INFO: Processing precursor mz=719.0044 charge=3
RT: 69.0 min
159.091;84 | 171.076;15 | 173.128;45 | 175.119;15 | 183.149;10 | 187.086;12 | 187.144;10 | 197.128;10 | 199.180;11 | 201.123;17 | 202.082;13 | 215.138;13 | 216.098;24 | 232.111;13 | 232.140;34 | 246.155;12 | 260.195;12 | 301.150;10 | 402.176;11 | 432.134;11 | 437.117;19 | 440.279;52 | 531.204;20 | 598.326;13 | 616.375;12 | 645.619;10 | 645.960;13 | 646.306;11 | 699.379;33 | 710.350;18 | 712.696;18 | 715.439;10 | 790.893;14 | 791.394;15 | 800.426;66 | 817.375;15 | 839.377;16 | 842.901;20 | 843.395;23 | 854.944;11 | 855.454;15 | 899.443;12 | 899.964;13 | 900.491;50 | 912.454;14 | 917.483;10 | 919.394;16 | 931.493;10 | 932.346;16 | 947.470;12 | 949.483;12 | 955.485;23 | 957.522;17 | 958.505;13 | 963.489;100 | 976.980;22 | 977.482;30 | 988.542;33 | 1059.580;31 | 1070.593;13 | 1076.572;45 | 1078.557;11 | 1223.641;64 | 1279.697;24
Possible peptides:
* SGAWDDSNVFIYTTSNHIK (very likely, 90%)
Calculated mass: 2154.0018 Da | Intensity explained: 34% | Cleavages seen: 9 of 18 | Protein: Coatomer subunit alpha (A0A7M7H8T3) | Protein positions: 535-553 | Species: Nasonia vitripennis | Residues whose order the peaks leave open: S1-A3, D5-V9, S15-H17, I18-K19
Ion assignments:
159.091;84 immonium W | 171.076;15 unassigned | 173.128;45 unassigned | 175.119;15 unassigned | 183.149;10 unassigned | 187.086;12 unassigned | 187.144;10 unassigned | 197.128;10 unassigned | 199.180;11 unassigned | 201.123;17 unassigned | 202.082;13 unassigned | 215.138;13 unassigned | 216.098;24 b3 | 232.111;13 unassigned | 232.140;34 unassigned | 246.155;12 unassigned | 260.195;12 y2 | 301.150;10 int. SNV | 402.176;11 b4 | 432.134;11 int. DDSN | 437.117;19 unassigned | 440.279;52 unassigned | 531.204;20 unassigned | 598.326;13 y5 | 616.375;12 unassigned | 645.619;10 unassigned | 645.960;13 unassigned | 646.306;11 unassigned | 699.379;33 y6 | 710.350;18 unassigned | 712.696;18 unassigned | 715.439;10 unassigned | 790.893;14 unassigned | 791.394;15 unassigned | 800.426;66 y7 | 817.375;15 unassigned | 839.377;16 unassigned | 842.901;20 unassigned | 843.395;23 unassigned | 854.944;11 unassigned | 855.454;15 unassigned | 899.443;12 unassigned | 899.964;13 unassigned | 900.491;50 unassigned | 912.454;14 unassigned | 917.483;10 unassigned | 919.394;16 unassigned | 931.493;10 unassigned | 932.346;16 unassigned | 947.470;12 unassigned | 949.483;12 unassigned | 955.485;23 unassigned | 957.522;17 unassigned | 958.505;13 unassigned | 963.489;100 y8 | 976.980;22 unassigned | 977.482;30 unassigned | 988.542;33 unassigned | 1059.580;31 unassigned | 1070.593;13 unassigned | 1076.572;45 y9 | 1078.557;11 unassigned | 1223.641;64 y10 | 1279.697;24 unassigned

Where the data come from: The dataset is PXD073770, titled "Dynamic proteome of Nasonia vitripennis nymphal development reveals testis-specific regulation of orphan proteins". Taxonomy: Nasonia vitripennis. Proteins were digested with trypsin. The mass spectrometer used for acquisition was Q Exactive HF.